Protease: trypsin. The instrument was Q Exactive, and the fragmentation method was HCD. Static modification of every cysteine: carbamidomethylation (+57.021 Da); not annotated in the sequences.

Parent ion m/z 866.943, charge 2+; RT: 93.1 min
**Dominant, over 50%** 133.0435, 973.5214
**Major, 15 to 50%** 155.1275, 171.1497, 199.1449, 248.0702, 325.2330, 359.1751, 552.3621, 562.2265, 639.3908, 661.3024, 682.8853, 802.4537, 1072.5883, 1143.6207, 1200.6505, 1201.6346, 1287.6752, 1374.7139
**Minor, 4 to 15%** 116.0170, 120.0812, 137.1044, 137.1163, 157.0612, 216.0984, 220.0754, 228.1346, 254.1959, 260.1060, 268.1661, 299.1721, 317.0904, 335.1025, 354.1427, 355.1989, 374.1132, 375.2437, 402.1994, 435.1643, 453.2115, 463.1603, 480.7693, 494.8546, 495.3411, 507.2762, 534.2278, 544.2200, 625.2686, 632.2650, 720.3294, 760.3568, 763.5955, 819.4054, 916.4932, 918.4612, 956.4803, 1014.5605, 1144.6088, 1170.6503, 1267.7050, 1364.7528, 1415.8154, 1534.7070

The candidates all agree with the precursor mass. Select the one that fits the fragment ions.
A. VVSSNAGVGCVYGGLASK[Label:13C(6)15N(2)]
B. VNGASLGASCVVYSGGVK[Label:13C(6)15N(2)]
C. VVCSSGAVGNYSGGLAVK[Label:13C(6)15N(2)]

C
The matched b and y ions number 3 for A, 2 for B and 18 for C.

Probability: 99%
Explained peaks:
133.0435  imm(C(cam))
137.1163  y1-H2O
155.1275  y1
171.1497  a2
199.1449  b2
216.0984  internal SGA
220.0754  internal CS-CO
228.1346  internal GAV
248.0702  internal CS
254.1959  y2
260.1060  internal VC
299.1721  internal GGLA
317.0904  internal CSS-H2O
325.2330  y3
335.1025  internal CSS
359.1751  b3
495.3411  y5
552.3621  y6
639.3908  y7
661.3024  b7
760.3568  b8
802.4537  y8
916.4932  y9
956.4803  y10-NH3
973.5214  y10
1072.5883  y11
1143.6207  y12
1200.6505  y13
1287.6752  y14
1374.7139  y15